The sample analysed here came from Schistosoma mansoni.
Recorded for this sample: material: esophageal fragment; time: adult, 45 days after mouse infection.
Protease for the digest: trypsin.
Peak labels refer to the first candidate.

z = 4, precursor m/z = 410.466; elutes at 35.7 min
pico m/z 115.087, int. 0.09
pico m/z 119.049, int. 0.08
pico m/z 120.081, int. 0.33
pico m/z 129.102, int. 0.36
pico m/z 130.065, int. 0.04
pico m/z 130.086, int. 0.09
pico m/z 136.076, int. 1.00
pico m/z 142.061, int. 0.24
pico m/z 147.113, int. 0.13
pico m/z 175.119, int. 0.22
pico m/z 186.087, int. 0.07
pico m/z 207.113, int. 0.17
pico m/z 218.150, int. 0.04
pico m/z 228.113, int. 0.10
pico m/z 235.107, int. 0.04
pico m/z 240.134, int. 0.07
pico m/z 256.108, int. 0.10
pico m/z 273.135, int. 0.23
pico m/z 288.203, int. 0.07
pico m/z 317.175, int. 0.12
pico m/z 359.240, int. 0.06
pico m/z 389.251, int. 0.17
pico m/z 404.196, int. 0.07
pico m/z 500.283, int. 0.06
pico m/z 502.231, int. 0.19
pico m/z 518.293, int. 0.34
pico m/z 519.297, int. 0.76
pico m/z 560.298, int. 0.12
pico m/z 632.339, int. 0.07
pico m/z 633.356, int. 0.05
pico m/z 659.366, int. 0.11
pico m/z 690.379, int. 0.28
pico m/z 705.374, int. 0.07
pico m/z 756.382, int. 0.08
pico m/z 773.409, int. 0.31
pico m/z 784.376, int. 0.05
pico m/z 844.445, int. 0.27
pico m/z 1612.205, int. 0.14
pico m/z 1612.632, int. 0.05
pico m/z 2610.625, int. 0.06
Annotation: 147.11 y(1)+ | 404.20 y(3)+ | 560.30 y(4)+ | 659.37 y(5)+ | 773.41 y(6)+ | 844.45 y(7)+ | 632.34 b(5)+ | 129.10 y(1)-H2O+ | 130.09 y(1)-NH3+ | 756.38 y(6)-NH3+ | 240.13 b(2)-H2O+ | 502.23 b(4)-NH3+ | 186.09 int. AN | 207.11 int. YA-CO | 235.11 int. YA | 120.08 immonium F | 136.08 immonium Y
Top hit: KEFNLYANVRPC[+57.0215]K (confidence 0.99)
Elemental formula: C73H115N21O20S
Matched intensity: 51%
Bond coverage: 7 of 12
Protein's organism: Schistosoma mansoni
Observed mass: 1637.835 Da
Residues the ladder does not order: K1-L5, P11-C12